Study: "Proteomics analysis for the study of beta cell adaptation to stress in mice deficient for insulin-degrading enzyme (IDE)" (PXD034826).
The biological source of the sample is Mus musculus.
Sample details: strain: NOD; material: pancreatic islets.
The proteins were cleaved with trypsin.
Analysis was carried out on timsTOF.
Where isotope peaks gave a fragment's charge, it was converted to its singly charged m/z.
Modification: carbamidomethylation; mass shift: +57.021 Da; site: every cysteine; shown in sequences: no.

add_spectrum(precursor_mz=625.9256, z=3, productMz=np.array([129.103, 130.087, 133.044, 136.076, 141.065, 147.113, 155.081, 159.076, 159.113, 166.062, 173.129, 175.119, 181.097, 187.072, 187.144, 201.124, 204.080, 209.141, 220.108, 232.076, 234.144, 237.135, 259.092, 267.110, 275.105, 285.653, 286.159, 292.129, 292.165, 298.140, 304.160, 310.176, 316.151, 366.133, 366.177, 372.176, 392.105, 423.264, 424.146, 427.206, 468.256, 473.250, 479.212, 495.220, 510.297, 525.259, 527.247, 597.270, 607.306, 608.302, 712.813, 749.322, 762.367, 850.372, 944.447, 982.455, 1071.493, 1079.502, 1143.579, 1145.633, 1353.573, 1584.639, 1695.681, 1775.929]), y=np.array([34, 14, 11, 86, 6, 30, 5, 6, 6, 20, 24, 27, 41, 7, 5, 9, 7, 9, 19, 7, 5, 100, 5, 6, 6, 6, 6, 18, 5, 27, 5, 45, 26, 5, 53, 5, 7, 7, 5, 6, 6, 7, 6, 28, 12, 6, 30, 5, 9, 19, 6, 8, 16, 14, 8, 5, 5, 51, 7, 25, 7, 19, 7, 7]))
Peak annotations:
m/z 175.119: y(1)
m/z 427.206: y(3)
m/z 762.367: y(6)
m/z 982.455: y(8)
m/z 1079.502: y(9)
m/z 597.270: y(10)²⁺
m/z 1353.573: y(11)
m/z 712.813: y(12)²⁺
m/z 1584.639: y(13)
m/z 292.129: b(2)
m/z 607.306: y(5)-H2O
m/z 1695.681: y(14)-NH3
m/z 275.105: b(2)-NH3
m/z 392.105: int. CAC
m/z 133.044: imm. C(cam)
m/z 136.076: imm. Y
Proposed sequence: YQCACNPGYHPTHDR
P(correct): 0.99
Modifications: only the fixed ones
Precursor mass error: -1.4 ppm
Share of listed intensity explained: 28%
Cleavages seen: 9 of 14
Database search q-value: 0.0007
Source protein: Fibrillin-1 (Fbn1, Q61554)
Protein's organism: Mus musculus
Precursor neutral mass: 1874.755 Da
Order not fixed by the main ion series: Y1-Q2, G8-Y9, H10-T12, H13-D14